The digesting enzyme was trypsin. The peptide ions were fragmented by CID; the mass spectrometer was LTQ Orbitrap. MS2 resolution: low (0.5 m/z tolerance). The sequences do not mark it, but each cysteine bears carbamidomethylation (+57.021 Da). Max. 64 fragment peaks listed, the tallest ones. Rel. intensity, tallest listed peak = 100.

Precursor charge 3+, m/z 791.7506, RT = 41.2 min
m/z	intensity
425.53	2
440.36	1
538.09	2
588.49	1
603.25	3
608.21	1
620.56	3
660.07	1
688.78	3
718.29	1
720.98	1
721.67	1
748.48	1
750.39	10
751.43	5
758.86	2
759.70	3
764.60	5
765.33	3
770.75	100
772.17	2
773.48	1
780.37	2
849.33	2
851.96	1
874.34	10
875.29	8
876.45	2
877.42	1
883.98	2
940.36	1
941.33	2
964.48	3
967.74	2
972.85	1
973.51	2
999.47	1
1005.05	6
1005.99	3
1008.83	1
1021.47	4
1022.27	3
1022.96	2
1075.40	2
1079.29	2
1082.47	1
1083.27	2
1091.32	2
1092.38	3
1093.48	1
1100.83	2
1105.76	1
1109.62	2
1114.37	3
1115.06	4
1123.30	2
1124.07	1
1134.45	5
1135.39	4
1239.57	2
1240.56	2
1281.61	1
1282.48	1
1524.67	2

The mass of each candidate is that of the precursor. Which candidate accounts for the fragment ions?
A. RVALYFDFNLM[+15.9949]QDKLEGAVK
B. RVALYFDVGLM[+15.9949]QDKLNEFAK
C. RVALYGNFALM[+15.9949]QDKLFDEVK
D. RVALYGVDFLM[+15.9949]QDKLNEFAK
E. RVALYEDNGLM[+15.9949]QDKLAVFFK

D, i.e. RVALYGVDFLM[+15.9949]QDKLNEFAK. b and y ions with a match: 8 for A, 19 for B, 8 for C, 22 for D and 4 for E.

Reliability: firm
Annotation:
603.25 → b5
620.56 → y10 2+
750.39 → y12 2+
874.34 → b8
964.48 → y8
1005.05 → b17 2+
1021.47 → b9
1075.40 → y9-NH3
1092.38 → y9
1093.48 → y9 isotope
1134.45 → b10
1135.39 → b10 isotope
1524.67 → b13